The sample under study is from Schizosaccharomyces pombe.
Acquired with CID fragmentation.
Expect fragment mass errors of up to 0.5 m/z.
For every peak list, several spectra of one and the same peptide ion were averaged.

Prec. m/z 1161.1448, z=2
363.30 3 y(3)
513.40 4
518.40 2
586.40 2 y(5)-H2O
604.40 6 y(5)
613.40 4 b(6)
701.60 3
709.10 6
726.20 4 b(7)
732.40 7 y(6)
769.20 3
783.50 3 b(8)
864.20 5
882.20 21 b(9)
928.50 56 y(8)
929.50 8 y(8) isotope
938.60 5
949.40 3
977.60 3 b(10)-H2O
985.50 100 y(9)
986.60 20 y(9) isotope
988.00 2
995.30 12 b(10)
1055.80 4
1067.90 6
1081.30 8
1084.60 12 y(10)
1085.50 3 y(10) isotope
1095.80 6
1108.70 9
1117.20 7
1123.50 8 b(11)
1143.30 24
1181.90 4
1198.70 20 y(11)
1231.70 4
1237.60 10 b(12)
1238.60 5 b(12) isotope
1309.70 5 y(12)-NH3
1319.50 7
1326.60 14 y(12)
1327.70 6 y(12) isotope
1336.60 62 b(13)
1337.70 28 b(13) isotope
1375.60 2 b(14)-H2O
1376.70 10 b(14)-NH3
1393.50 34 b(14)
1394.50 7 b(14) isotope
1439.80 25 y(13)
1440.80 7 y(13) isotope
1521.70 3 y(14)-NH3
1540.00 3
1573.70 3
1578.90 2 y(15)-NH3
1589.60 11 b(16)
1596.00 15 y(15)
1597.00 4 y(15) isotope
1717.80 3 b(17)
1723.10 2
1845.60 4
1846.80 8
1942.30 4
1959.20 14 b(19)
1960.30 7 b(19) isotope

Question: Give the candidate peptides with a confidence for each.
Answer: DAVIDVIGVLQNVGPVQQITSR [high, 99%]